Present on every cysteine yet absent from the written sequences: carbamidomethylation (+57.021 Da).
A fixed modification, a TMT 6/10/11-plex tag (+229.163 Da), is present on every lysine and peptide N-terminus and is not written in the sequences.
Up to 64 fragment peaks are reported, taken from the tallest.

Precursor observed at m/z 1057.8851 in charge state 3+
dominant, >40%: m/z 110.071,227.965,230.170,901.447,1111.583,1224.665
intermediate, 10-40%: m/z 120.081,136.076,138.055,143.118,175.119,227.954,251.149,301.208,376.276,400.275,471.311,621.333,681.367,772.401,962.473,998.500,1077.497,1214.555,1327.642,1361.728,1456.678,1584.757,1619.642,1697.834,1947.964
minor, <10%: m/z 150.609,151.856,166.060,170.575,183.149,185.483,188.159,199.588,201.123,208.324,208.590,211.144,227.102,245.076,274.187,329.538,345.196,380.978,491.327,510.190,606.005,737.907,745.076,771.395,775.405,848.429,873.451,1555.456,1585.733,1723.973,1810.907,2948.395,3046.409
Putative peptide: AVAGEDEPLIHIIQELHDNCVVSEVR, confident
Monoisotopic mass: 3170.6233 Da | Precursor mass error: +3.2 ppm | Cleavages seen: 19 of 25 | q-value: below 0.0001 | Source protein: Uncharacterized protein, isoform A (CG4093, Q9W1L2) | Measured neutral mass: 3170.633 Da | Stretches of unproven order: G4-D6, C20-E24
Matched peaks: imm(H) (110.071); b7 (901.447); b10 (1224.665); b9 (1111.583); whole tag (230.170); b6 (772.401); b11++ (681.367); y14 (1697.834); y10 (1214.555); y8 (962.473); y9 (1077.497); y11 (1327.642); b2 (400.275); y1 (175.119); b3 (471.311); y12 (1456.678); b1 (301.208); int(IH) (251.149); b11 (1361.728); y13 (1584.757); b8 (998.500); y16 (1947.964); y15 (1810.907); b12++ (737.907); int(PL) (211.144); y2 (274.187); int(ED) (245.076); y7 (848.429); int(EP) (227.102); int(PL-CO) (183.149); a7 (873.451)

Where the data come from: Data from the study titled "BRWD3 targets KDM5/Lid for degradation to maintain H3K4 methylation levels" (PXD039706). The analysed material came from Drosophila melanogaster. Sample details: material: embryos; time: 18-24 h after egg laying; extract: anti-HA immunoprecipitation; mixed conditions: BRWD3-HA IP and Oregon-R control IP, 3 replicates each. The proteins were cleaved with trypsin. Instrument: Orbitrap Fusion (fragmentation by HCD).